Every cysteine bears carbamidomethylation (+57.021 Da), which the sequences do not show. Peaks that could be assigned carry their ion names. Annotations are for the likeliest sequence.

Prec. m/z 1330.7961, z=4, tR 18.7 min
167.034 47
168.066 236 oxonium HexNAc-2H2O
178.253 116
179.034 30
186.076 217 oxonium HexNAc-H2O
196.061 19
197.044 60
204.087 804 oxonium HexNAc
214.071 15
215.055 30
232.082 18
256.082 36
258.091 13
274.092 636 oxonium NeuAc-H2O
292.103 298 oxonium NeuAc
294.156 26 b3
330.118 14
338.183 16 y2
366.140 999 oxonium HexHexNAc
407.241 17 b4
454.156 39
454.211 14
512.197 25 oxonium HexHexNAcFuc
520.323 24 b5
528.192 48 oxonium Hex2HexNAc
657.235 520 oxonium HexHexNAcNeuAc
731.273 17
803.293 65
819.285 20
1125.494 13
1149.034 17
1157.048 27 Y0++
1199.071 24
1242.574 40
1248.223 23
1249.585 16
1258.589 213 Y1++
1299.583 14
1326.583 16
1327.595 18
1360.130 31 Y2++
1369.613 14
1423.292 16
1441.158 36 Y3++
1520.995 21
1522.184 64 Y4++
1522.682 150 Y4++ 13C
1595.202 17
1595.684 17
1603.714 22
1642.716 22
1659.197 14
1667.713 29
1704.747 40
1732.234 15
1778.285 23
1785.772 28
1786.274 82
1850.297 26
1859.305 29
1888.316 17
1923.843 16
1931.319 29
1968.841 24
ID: HGVIISSTVDTYEN[Glycan:HexNAc5Hex6Fuc1NeuAc3]GSSVEYR
Probability: 90%
Alternatives: -
Elemental formula: C214H339N35O120
Theoretical neutral mass: 5319.1500 Da
Mass error: +1.0 ppm
Intensity explained: 78%
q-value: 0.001
Species: Homo sapiens
Observed mass: 5319.155 Da
Stretches of unproven order: H1-V3, S6-E19, Y20-R21

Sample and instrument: The sample was taken from Homo sapiens. The sample was digested using trypsin. Fragment spectra were generated by HCD and measured on Orbitrap Fusion Lumos.